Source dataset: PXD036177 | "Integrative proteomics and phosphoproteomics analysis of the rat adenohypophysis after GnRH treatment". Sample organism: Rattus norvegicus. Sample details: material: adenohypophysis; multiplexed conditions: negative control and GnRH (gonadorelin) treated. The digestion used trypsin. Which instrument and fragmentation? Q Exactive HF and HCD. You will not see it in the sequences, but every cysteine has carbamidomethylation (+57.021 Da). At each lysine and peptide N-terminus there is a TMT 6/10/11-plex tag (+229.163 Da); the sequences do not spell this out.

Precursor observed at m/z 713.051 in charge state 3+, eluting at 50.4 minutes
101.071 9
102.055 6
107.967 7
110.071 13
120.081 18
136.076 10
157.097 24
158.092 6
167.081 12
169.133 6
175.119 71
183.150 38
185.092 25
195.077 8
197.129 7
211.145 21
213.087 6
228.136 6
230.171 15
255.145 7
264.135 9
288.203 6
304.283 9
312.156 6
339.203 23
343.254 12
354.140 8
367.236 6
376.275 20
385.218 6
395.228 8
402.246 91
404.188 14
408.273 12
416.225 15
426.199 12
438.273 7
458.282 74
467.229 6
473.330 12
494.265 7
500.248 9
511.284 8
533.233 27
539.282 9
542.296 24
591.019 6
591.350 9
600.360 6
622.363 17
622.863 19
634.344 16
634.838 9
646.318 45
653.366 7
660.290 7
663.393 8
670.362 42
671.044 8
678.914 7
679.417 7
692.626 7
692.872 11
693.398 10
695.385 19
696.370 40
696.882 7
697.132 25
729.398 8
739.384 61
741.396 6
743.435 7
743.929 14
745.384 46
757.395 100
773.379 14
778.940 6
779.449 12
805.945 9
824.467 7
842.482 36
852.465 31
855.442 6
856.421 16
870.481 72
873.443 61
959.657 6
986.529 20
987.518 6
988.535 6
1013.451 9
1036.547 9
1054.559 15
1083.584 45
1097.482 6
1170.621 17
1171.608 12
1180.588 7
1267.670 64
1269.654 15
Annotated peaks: 175.119 is y_1+ +R, 404.188 is y_3+ +ND, 533.233 is y_4+ +E, 646.318 is y_5+ +I, 745.384 is y_6+ +V, 873.443 is y_7+ +Q, 986.529 is y_8+ +I, 1083.584 is y_9+ +P, 542.296 is y_9++, 1170.621 is y_10+ +S, 1267.670 is y_11+ +P, 634.344 is y_11++, 343.254 is b_1+ +L, 458.282 is b_2+ +D, 670.362 is b_4+ +PD, 757.395 is b_5+ +S, 870.481 is b_6+ +I, 1054.559 is b_8+ +PS, 158.092 is y_1-NH3+, 855.442 is y_7-H2O+, 856.421 is y_7-NH3+, 739.384 is b_5-H2O+, 852.465 is b_6-H2O+, 1036.547 is b_8-H2O+, 729.398 is a_5+, 842.482 is a_6+, 157.097 is int(PS-CO), 167.081 is int(PS-H2O), 183.150 is int(IP-CO), 185.092 is int(PS), 211.145 is int(IP), 213.087 is int(DP), 228.136 is int(QV), 339.203 is int(PIQ), 395.228 is int(IPSP), 438.273 is int(PIQV), 101.071 is immonium Q, 102.055 is immonium E, 230.171 is intact tag
Top candidate: LDPDSIPSPIQVIENDR
Confidence: very strong
Mods: only the fixed ones; Formula: C90[13C]4H154N23[15N]O32; Matched intensity: 62%; Bond coverage: 14 of 16; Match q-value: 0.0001